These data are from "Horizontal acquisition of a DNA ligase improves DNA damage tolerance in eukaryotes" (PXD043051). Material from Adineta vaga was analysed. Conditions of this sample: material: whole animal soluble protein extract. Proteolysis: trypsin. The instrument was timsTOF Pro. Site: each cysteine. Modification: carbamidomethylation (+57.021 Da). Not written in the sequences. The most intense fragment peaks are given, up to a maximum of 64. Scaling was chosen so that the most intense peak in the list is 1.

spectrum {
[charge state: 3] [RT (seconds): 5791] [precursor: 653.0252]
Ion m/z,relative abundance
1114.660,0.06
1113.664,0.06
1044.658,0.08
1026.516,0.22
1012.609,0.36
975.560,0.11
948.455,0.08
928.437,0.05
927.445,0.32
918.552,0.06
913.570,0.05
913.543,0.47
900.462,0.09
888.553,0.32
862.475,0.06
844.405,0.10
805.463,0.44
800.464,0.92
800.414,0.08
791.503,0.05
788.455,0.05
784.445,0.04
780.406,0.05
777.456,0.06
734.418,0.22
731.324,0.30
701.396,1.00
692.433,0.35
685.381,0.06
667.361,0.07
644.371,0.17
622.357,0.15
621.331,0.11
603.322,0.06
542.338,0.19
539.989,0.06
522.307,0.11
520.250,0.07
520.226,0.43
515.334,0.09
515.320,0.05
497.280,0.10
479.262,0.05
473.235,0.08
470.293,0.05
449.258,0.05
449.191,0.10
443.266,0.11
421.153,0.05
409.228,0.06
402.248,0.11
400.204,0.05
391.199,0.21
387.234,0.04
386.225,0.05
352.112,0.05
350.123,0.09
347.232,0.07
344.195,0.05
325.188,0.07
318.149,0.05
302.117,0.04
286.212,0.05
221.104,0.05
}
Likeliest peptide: M[+15.9949]MAVAPNLTVLVGELVGAR
Certainty: tentative, 50%
Runners-up: MM[+15.9949]AVAPNLTVLVGELVGAR (tentative, 45%)
Peak annotations for the first candidate: 402.248 is y4, 515.334 is y5, 644.371 is y6, 701.396 is y7, 800.464 is y8, 913.543 is y9, 1012.609 is y10, 1113.664 is y11, 350.123 is b3, 449.191 is b4, 520.226 is b5, 731.324 is b7, 844.405 is b8, 780.406 is b8-CH4SO, 927.445 is b9-H2O, 928.437 is b9-NH3, 1026.516 is b10-H2O, 325.188 is int PNL, 1114.660 is y11 iso1